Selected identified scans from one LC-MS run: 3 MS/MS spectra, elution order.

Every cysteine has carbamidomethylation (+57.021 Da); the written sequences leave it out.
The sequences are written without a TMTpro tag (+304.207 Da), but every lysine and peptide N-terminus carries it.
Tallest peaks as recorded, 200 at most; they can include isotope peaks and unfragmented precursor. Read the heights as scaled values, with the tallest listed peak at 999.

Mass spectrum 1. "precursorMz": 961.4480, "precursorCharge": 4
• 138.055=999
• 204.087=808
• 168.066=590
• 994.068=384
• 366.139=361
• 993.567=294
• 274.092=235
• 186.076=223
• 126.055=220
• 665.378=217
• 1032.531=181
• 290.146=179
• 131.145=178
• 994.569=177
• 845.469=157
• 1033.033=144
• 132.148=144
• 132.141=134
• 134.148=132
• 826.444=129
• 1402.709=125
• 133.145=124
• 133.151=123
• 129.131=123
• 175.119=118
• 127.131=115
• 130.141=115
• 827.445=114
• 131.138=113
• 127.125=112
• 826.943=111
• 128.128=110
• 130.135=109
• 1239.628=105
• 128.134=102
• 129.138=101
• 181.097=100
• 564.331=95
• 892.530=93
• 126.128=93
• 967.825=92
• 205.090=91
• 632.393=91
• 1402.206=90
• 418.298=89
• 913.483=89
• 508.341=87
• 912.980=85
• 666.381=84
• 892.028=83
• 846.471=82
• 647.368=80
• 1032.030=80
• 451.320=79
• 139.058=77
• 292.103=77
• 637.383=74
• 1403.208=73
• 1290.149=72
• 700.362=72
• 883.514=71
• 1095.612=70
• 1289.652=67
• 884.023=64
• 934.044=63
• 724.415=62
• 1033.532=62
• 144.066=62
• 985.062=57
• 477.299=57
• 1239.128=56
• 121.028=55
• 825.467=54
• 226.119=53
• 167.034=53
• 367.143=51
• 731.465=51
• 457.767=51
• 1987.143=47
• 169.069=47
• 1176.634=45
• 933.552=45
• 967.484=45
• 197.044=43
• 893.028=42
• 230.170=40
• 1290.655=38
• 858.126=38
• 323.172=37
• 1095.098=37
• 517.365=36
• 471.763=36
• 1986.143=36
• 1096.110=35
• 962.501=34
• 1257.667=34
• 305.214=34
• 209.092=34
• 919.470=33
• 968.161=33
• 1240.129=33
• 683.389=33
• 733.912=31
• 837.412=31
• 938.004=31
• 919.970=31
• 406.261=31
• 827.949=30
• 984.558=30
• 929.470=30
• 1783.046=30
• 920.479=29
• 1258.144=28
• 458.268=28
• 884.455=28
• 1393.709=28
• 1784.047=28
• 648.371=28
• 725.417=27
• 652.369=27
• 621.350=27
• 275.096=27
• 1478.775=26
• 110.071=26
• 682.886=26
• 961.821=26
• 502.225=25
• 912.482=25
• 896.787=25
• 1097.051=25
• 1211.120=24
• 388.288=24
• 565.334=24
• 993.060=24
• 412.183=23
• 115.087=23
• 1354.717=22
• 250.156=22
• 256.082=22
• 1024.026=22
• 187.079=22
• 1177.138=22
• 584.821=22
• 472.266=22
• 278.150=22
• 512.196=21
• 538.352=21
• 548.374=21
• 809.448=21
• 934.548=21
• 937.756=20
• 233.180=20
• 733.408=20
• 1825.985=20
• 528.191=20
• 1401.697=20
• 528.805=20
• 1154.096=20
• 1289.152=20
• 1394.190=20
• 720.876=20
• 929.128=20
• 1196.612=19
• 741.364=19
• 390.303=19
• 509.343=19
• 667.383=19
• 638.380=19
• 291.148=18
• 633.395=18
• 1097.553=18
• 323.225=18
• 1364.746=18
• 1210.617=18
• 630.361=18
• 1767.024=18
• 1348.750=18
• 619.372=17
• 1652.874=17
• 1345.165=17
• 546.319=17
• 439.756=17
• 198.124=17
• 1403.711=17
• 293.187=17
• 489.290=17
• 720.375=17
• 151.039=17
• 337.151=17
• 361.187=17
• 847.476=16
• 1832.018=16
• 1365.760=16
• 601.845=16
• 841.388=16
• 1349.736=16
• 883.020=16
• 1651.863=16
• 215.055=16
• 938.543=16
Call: IVDVN(HexNAc4Hex5Fuc1NeuAc1)LTSEGK 0.90
Labelled peaks:
126.128 reporter ion
127.125 reporter ion
127.131 reporter ion
128.128 reporter ion
128.134 reporter ion
129.131 reporter ion
129.138 reporter ion
130.135 reporter ion
130.141 reporter ion
131.138 reporter ion
131.145 reporter ion
132.141 reporter ion
132.148 reporter ion
133.145 reporter ion
133.151 reporter ion
134.148 reporter ion
138.055 oxonium HexNAc fragment
139.058 oxonium HexNAc fragment iso1
144.066 oxonium HexNAc fragment
168.066 oxonium HexNAc-2H2O
169.069 oxonium HexNAc-2H2O iso1
186.076 oxonium HexNAc-H2O
187.079 oxonium HexNAc-H2O iso1
204.087 oxonium HexNAc
205.090 oxonium HexNAc iso1
274.092 oxonium NeuAc-H2O
275.096 oxonium NeuAc-H2O iso1
292.103 oxonium NeuAc
305.214 cleaved tag
366.139 oxonium HexHexNAc
367.143 oxonium HexHexNAc iso1
418.298 b1
451.320 y1
508.341 y2
509.343 y2 iso1
512.196 oxonium HexHexNAcFuc
517.365 b2
528.191 oxonium Hex2HexNAc
619.372 y3-H2O
632.393 b3
633.395 b3 iso1
637.383 y3
724.415 y4
725.417 y4 iso1
731.465 b4
825.467 y5
892.028 Y0²⁺
892.530 Y0²⁺ iso1
893.028 Y0²⁺ iso2
993.567 Y1²⁺
994.068 Y1²⁺ iso1
994.569 Y1²⁺ iso2
1095.098 Y2²⁺
1783.046 Y0
1784.047 Y0 iso1

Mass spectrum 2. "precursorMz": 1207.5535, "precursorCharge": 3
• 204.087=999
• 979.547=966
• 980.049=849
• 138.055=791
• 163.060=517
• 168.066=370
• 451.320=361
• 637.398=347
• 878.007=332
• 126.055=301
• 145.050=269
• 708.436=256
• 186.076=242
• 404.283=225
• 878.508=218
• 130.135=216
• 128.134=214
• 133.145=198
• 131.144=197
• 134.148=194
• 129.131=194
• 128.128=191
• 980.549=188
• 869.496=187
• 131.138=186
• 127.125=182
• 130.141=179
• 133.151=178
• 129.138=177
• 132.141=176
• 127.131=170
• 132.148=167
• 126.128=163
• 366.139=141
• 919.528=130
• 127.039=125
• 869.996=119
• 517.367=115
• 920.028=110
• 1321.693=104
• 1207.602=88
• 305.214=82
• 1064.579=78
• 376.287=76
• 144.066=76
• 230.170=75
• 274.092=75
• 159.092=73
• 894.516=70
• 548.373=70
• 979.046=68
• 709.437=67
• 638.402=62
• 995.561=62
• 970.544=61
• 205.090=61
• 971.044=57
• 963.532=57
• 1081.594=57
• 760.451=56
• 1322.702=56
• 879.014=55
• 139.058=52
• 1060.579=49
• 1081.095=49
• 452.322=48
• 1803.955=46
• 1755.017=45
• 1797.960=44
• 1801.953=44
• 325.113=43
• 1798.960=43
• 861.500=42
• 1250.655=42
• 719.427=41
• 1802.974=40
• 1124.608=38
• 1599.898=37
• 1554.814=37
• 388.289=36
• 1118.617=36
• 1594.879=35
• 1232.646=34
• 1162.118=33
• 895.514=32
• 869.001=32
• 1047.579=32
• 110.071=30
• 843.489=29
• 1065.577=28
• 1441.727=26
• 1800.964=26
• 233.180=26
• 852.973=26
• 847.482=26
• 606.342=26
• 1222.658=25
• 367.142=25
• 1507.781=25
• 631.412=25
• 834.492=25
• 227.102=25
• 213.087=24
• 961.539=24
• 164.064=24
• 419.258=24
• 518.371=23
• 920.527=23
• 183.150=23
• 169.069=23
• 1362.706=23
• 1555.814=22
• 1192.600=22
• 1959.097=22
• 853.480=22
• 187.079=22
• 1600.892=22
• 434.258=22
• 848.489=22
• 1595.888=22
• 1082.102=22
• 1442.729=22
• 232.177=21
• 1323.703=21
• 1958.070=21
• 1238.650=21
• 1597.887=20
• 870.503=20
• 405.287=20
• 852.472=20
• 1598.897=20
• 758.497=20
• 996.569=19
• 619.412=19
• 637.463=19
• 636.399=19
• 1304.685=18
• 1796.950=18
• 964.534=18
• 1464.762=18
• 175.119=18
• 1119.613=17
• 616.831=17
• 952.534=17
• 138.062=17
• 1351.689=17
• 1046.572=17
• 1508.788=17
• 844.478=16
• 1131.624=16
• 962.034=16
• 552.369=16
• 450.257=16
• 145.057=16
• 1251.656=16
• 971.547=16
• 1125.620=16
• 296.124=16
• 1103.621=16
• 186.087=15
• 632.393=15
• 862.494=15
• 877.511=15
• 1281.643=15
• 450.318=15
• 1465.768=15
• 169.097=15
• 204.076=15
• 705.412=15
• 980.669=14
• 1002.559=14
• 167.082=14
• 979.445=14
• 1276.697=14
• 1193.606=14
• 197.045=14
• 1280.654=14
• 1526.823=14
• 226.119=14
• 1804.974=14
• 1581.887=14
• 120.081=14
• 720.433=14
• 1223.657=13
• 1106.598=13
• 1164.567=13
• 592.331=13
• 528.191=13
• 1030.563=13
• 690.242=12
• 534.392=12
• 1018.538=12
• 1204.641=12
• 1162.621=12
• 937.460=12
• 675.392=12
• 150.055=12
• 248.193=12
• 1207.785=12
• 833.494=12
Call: VIN(HexNAc2Hex9)ETWAWK as its M+1 isotope 0.90
Labelled peaks:
126.128 reporter ion
127.125 reporter ion
127.131 reporter ion
128.128 reporter ion
128.134 reporter ion
129.131 reporter ion
129.138 reporter ion
130.135 reporter ion
130.141 reporter ion
131.138 reporter ion
131.144 reporter ion
132.141 reporter ion
132.148 reporter ion
133.145 reporter ion
133.151 reporter ion
134.148 reporter ion
138.055 oxonium HexNAc fragment
139.058 oxonium HexNAc fragment iso1
144.066 oxonium HexNAc fragment
159.092 immonium W
168.066 oxonium HexNAc-2H2O
169.069 oxonium HexNAc-2H2O iso1
186.076 oxonium HexNAc-H2O
187.079 oxonium HexNAc-H2O iso1
204.087 oxonium HexNAc
205.090 oxonium HexNAc iso1
305.214 cleaved tag
366.139 oxonium HexHexNAc
367.142 oxonium HexHexNAc iso1
376.287 a1
404.283 b1
405.287 b1 iso1
451.320 y1
452.322 y1 iso1
517.367 b2
518.371 b2 iso1
631.412 b3
637.398 y2
638.402 y2 iso1
708.436 y3
709.437 y3 iso1
760.451 b4
843.489 b5-H2O
844.478 b5-NH3
861.500 b5
878.007 Y0²⁺
878.508 Y0²⁺ iso1
879.014 Y0²⁺ iso2
894.516 y4
895.514 y4 iso1
979.547 Y1²⁺
980.049 Y1²⁺ iso1
980.549 Y1²⁺ iso2
995.561 y5
996.569 y5 iso1
1047.579 b6
1081.095 Y2²⁺
1081.594 Y2²⁺ iso1
1082.102 Y2²⁺ iso2
1118.617 b7
1119.613 b7 iso1
1124.608 y6
1125.620 y6 iso1
1162.118 Y3²⁺
1162.621 Y3²⁺ iso1
1238.650 y7
1276.697 a8
1304.685 b8
1755.017 Y0
1958.070 Y1

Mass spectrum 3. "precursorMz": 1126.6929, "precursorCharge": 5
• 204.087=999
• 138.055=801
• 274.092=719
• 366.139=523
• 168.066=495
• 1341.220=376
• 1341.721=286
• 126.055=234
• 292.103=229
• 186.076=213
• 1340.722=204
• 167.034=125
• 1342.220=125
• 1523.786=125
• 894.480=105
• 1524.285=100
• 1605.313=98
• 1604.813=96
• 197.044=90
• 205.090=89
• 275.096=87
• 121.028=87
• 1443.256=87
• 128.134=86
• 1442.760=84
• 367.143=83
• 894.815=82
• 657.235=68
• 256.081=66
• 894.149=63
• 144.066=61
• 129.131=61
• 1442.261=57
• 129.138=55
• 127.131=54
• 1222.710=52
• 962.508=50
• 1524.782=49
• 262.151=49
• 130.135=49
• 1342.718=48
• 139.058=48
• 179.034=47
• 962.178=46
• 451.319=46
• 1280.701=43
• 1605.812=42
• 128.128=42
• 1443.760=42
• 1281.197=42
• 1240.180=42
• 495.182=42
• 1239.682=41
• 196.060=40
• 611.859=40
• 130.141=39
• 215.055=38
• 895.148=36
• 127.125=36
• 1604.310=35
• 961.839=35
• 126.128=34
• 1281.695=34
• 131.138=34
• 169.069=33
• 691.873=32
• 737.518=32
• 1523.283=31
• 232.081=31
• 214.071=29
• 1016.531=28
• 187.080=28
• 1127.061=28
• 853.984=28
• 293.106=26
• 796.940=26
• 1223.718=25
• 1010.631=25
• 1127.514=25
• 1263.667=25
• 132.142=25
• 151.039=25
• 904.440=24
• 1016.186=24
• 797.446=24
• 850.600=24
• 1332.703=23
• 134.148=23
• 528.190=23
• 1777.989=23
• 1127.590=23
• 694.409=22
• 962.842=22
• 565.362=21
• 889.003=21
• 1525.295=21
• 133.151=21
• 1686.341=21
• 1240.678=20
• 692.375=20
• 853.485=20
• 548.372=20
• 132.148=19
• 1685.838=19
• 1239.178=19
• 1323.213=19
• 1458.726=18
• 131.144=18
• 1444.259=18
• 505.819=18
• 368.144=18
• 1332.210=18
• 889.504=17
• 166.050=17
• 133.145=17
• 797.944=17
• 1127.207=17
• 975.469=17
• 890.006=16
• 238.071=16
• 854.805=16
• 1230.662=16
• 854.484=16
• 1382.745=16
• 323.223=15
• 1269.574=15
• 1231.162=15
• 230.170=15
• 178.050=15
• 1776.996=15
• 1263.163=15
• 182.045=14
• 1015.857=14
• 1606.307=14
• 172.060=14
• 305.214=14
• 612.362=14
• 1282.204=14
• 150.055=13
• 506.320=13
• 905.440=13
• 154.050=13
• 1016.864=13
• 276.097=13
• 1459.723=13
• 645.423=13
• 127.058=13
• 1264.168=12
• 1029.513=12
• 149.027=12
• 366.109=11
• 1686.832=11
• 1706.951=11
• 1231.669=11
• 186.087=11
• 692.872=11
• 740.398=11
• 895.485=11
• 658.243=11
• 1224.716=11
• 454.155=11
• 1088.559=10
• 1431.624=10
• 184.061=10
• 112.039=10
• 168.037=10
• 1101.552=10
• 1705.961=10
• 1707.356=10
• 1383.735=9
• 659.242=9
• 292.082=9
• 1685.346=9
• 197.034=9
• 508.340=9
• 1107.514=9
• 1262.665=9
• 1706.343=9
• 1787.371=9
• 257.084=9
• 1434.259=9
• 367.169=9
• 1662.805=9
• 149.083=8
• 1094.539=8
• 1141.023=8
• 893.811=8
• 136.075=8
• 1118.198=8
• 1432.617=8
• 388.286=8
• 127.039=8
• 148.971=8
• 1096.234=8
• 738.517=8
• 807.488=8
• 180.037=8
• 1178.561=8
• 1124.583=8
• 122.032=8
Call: KLCPDCPLLAPLN(HexNAc5Hex6NeuAc4)DSR 0.90
Labelled peaks:
126.128 reporter ion
127.125 reporter ion
127.131 reporter ion
128.128 reporter ion
128.134 reporter ion
129.131 reporter ion
129.138 reporter ion
130.135 reporter ion
130.141 reporter ion
131.138 reporter ion
131.144 reporter ion
132.142 reporter ion
132.148 reporter ion
133.145 reporter ion
133.151 reporter ion
134.148 reporter ion
138.055 oxonium HexNAc fragment
139.058 oxonium HexNAc fragment iso1
144.066 oxonium HexNAc fragment
168.066 oxonium HexNAc-2H2O
169.069 oxonium HexNAc-2H2O iso1
186.076 oxonium HexNAc-H2O
187.080 oxonium HexNAc-H2O iso1
204.087 oxonium HexNAc
205.090 oxonium HexNAc iso1
262.151 y2
274.092 oxonium NeuAc-H2O
275.096 oxonium NeuAc-H2O iso1
276.097 oxonium NeuAc-H2O iso2
292.103 oxonium NeuAc
293.106 oxonium NeuAc iso1
305.214 cleaved tag
366.139 oxonium HexHexNAc
367.143 oxonium HexHexNAc iso1
368.144 oxonium HexHexNAc iso2
505.819 b3²⁺
506.320 b3²⁺ iso1
528.190 oxonium Hex2HexNAc
611.859 b5²⁺
612.362 b5²⁺ iso1
657.235 oxonium HexHexNAcNeuAc
658.243 oxonium HexHexNAcNeuAc iso1
659.242 oxonium HexHexNAcNeuAc iso2
691.873 b6²⁺
692.375 b6²⁺ iso1
692.872 b6²⁺ iso2
737.518 b1
738.517 b1 iso1
740.398 b7²⁺
796.940 b8²⁺
797.446 b8²⁺ iso1
797.944 b8²⁺ iso2
850.600 b2
853.485 b9²⁺
853.984 b9²⁺ iso1
854.484 b9²⁺ iso2
889.003 b10²⁺
889.504 b10²⁺ iso1
890.006 b10²⁺ iso2
894.149 Y1³⁺
894.480 Y1³⁺ iso1
894.815 Y1³⁺ iso2
895.148 Y1³⁺ iso3
961.839 Y2³⁺
962.178 Y2³⁺ iso1
962.508 Y2³⁺ iso2
962.842 Y2³⁺ iso3
1010.631 b3
1015.857 Y3³⁺
1016.186 Y3³⁺ iso1
1222.710 b5
1223.718 b5 iso1
1224.716 b5 iso2
1239.178 Y0²⁺
1239.682 Y0²⁺ iso1
1240.180 Y0²⁺ iso2
1240.678 Y0²⁺ iso3
1340.722 Y1²⁺
1341.220 Y1²⁺ iso1
1341.721 Y1²⁺ iso2
1342.220 Y1²⁺ iso3
1382.745 b6
1442.261 Y2²⁺
1442.760 Y2²⁺ iso1
1443.256 Y2²⁺ iso2
1443.760 Y2²⁺ iso3
1523.283 Y3²⁺
1604.310 Y4²⁺
1604.813 Y4²⁺ iso1
1605.313 Y4²⁺ iso2
1605.812 Y4²⁺ iso3
1776.996 b10
1777.989 b10 iso1

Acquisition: Sampled organism(s): Homo sapiens. Proteolytic enzyme: trypsin. Instrument = Orbitrap Exploris 480; fragmentation = HCD.